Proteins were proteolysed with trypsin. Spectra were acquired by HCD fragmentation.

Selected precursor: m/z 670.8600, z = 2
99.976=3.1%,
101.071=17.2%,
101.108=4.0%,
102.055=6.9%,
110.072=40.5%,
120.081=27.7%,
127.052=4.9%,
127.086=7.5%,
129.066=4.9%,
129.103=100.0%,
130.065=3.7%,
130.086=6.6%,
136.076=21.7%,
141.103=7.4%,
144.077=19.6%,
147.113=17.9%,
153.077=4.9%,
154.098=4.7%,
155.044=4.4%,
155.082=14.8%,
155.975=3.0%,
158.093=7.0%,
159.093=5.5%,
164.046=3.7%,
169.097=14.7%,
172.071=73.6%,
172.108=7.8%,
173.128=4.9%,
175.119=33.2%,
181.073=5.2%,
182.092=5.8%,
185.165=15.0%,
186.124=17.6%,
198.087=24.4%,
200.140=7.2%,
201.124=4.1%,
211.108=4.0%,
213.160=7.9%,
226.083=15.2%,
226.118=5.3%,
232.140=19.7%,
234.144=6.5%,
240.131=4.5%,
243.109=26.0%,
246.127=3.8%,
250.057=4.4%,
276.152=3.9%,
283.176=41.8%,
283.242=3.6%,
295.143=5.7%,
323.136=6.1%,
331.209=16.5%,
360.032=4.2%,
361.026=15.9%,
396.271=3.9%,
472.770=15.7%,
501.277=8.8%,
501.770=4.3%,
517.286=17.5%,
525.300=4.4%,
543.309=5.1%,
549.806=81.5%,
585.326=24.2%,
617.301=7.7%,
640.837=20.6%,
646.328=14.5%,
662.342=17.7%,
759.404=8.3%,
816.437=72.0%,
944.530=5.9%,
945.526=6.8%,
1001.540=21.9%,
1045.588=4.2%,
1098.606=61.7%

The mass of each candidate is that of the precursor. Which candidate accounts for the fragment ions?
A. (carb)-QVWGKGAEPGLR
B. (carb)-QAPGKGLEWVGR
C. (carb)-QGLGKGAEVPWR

Chosen: B ((carb)-QAPGKGLEWVGR).

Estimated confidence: confident
Peak assignments:
  549.806 y10++
  172.071 b1
  816.437 y7
  1098.606 y10
  283.176 internal-PGK
  175.119 y1
  243.109 b2
  585.326 y11++
  1001.540 y9
  232.140 y2
  144.077 a1
  662.342 parent-NH3++
  186.124 internal-GK
  517.286 y4
  101.071 Q immonium
  331.209 y3
  472.770 y8++
  226.083 b2-NH3
  155.082 internal-PG
  169.097 internal-AP
  646.328 y5
  501.277 y9++
  759.404 y6
  127.086 internal-PG-CO
  141.103 internal-AP-CO
  158.093 y1-NH3
  102.055 E immonium
  945.526 y8 isotope
  323.136 b3-NH3
  944.530 y8
  159.093 W immonium
  226.118 internal-APG
  101.108 K immonium